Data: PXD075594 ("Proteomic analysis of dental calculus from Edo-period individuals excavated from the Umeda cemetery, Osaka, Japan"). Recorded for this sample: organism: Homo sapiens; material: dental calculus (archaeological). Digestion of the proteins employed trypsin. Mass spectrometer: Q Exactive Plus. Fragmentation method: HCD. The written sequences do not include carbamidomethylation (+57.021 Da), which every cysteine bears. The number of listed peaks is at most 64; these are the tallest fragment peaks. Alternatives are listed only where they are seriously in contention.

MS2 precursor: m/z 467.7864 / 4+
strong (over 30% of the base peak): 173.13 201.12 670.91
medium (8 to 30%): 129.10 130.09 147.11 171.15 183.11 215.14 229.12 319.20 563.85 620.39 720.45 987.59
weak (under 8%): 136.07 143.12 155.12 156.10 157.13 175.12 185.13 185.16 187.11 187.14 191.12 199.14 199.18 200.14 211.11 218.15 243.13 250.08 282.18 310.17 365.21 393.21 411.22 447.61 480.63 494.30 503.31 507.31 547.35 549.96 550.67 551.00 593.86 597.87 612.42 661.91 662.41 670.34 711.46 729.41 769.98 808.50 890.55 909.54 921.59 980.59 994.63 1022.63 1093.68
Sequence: SLEVVTLLRKPEAITAK [99%]
Modified residues: none
Chemical formula: C84H150N22O25
Cleavages seen: 12 of 16
Order taken from the database: S1-L2, R9-K10, P11-E12, A13-I14
Explained peaks: 147.11 y1 | 218.15 y2 | 319.20 y3 | 503.31 y5 | 729.41 y7 | 365.21 y7(2+) | 507.31 y9(2+) | 563.85 y10(2+) | 620.39 y11(2+) | 670.91 y12(2+) | 447.61 y12(3+) | 720.45 y13(2+) | 480.63 y13(3+) | 769.98 y14(2+) | 201.12 b2 | 129.10 y1-H2O | 130.09 y1-NH3 | 200.14 y2-H2O | 661.91 y12-H2O(2+) | 183.11 b2-H2O | 411.22 b4-H2O | 173.13 a2 | 157.13 AI-CO internal | 171.15 VV-CO internal | 185.13 AI internal | 187.14 TL-CO internal | 199.14 VV internal | 211.11 EV-H2O internal | 215.14 TL internal | 229.12 EV internal | 243.13 LE internal | 662.41 y12-H2O(2+) iso1